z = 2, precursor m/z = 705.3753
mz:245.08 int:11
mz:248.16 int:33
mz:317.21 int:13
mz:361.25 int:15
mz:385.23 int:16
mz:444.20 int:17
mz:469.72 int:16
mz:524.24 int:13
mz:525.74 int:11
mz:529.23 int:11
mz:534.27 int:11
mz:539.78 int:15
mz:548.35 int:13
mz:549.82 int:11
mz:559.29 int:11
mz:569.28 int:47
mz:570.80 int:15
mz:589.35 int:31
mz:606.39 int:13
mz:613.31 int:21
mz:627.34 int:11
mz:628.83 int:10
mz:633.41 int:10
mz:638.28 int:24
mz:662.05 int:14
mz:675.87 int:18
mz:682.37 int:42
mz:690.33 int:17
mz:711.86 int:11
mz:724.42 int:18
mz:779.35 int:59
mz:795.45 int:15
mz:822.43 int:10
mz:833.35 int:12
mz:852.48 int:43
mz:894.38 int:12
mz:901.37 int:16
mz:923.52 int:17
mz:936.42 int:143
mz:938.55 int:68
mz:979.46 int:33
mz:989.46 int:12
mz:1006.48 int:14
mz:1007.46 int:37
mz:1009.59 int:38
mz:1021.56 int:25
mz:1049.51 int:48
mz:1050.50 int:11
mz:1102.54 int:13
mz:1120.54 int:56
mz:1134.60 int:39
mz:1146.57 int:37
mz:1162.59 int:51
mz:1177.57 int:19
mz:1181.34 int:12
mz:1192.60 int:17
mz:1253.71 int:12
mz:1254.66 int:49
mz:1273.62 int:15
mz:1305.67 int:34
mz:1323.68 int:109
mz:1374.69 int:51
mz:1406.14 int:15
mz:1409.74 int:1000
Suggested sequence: GVDEATIIDILTK and a sodium ion in place of a proton (+21.982 Da), position not fixed by the fragments
Conf.: 90%
Other candidates: none in contention
Organism: Homo sapiens; Measured neutral mass: 1408.736 Da
Explained peaks: 248.16 is y2, 361.25 is y3, 627.34 is y11^2, 724.42 is y6, 936.42 is b9, 938.55 is y8, 1009.59 is y9, 1049.51 is b10, 1134.60 is a11, 1162.59 is b11, 1409.74 is precursor

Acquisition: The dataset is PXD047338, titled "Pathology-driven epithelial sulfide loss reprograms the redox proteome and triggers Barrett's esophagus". The biological material was derived from Homo sapiens. Digested with trypsin. Spectrometer: timsTOF Pro 2.